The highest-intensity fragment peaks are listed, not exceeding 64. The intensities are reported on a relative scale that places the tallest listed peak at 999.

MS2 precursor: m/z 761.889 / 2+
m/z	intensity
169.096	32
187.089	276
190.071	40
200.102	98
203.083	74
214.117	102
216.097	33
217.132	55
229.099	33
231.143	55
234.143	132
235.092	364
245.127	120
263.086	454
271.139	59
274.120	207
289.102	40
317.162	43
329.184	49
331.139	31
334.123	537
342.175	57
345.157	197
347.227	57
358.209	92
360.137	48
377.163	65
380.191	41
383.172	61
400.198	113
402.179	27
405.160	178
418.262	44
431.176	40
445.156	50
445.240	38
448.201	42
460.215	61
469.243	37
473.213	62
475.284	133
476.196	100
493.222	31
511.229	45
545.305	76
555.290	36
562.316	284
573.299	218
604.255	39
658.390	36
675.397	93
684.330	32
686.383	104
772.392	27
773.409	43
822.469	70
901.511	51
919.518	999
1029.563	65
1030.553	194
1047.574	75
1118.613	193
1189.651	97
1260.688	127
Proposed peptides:
#1 MMAAAQPFISGAISK - 99%
Mods: none; Formula: C67H111N17O19S2; Monoisotopic mass: 1521.7684 Da; Cleavages seen: 12 of 14; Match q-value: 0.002; Residues the ladder does not order: S14-K15
Peaks accounted for: 919.518: y9+, 334.123: b3+, 263.086: b2+, 235.092: a2+, 562.316: y6+, 573.299: internal PFISGA, 274.120: internal MAA, 345.157: internal MAAA, 1030.553: y10-NH3+, 1118.613: y11+, 405.160: b4+, 475.284: y5+, 234.143: y2+, 1260.688: y13+, 245.127: internal PF, 214.117: internal AAA, 476.196: b5+, 200.102: internal AQ, 1189.651: y12+, 675.397: y7+, 358.209: internal PFI, 1047.574: y10+, 203.083: internal MA, 822.469: y8+, 1029.563: y10-H2O+, 377.163: a4+, 271.139: internal AAQ, 342.175: internal AAAQ, 347.227: y3+, 217.132: internal PF-CO, 901.511: y9-H2O+, 418.262: y4+, 448.201: a5+, 604.255: b6+, 445.240: internal PFIS, 216.097: internal SGA

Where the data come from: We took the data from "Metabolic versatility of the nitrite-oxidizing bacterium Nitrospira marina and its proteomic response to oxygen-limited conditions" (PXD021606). Taxonomy: Nitrospira marina Nb-295. Conditions of this sample: strain: Nb-295; material: cells. Protein cleavage by trypsin. The peptides were measured on Q Exactive.